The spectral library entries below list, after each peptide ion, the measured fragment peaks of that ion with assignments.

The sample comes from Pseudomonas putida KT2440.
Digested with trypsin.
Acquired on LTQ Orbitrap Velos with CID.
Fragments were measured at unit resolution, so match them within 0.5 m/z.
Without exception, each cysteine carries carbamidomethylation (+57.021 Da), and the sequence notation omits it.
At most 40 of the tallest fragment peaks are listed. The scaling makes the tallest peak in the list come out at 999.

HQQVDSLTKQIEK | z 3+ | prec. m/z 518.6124
'240.24' '148',
'258.29' '141' [y2-18],
'281.17' '180',
'319.35' '135',
'376.32' '125' [b3-18],
'426.49' '230',
'446.38' '122',
'455.52' '477' [b8^2+],
'456.41' '151',
'461.67' '139',
'463.41' '147',
'464.73' '158',
'473.98' '999' [y8^2+],
'482.48' '232',
'483.37' '151',
'488.16' '129',
'492.02' '161',
'493.35' '141' [b4],
'581.01' '131' [y10^2+],
'602.45' '236',
'605.08' '223',
'605.90' '126',
'608.33' '507' [b5],
'609.35' '211' [b5 M+1],
'635.69' '144',
'636.56' '302',
'640.01' '142' [b11^2+],
'644.74' '142',
'645.50' '289' [y5],
'677.45' '145',
'692.02' '122',
'695.45' '289' [b6],
'700.23' '365',
'701.03' '229',
'709.10' '249' [y12^2+],
'733.49' '128',
'746.50' '383' [y6],
'747.47' '149' [y6 M+1],
'862.45' '283',
'863.46' '146'
Confidence in the match: 99%